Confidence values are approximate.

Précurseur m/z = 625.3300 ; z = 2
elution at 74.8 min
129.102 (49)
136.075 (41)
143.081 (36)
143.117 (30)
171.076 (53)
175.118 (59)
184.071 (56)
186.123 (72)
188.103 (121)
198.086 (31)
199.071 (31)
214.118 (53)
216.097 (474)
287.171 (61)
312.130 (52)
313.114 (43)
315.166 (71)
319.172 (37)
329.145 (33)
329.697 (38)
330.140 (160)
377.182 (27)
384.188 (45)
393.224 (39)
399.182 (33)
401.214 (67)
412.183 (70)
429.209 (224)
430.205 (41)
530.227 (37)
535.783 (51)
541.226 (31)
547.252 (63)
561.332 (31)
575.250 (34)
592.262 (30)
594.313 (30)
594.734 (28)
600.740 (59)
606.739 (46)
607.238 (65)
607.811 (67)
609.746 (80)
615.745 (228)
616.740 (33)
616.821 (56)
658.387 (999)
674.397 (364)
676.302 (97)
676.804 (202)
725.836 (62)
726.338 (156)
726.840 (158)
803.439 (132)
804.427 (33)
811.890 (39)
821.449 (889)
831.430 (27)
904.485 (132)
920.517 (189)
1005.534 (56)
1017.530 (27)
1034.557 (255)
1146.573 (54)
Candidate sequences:
1) NTNVYPLSSVR [confident, 99%]
Precursor error: -0.6 ppm; Backbone bonds with an ion: 6 of 10; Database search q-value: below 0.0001; From protein: Bacterial transferase hexapeptide repeat protein (CLOSTASPAR_02667, C0D085); Protein's organism: [Clostridium] asparagiforme; Measured neutral mass: 1248.645 Da; Order taken from the database: N1-T2, L7-V10
Peaks accounted for:
ion	m/z
Imm-Y	136.075
y1	175.118
int. NV-CO	186.123
a2	188.103
b2-H2O	198.086
b2-NH3	199.071
int. NV	214.118
b2	216.097
b3-H2O	312.130
b3-NH3	313.114
int. TNV	315.166
y6^2+	329.697
b3	330.140
int. NVY	377.182
a4	401.214
b4-NH3	412.183
b4	429.209
y5	561.332
b5-NH3	575.250
precursor-NH3^2+	616.821
y6	658.387
y7-H2O	803.439
y7-NH3	804.427
y7	821.449
y8	920.517
y9-NH3	1017.530
y9	1034.557
Probably co-isolated: SGTTTEPAIAFR (2+, m/z 625.82): y3 393.224, y6 674.397, y8 904.485, y9 1005.534

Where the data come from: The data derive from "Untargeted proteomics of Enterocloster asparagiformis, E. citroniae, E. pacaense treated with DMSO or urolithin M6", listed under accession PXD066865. Sample conditions: material: cell lysate; treatment: vehicle (DMSO); time: 4 h. Digest: trypsin. Acquired on Orbitrap Fusion.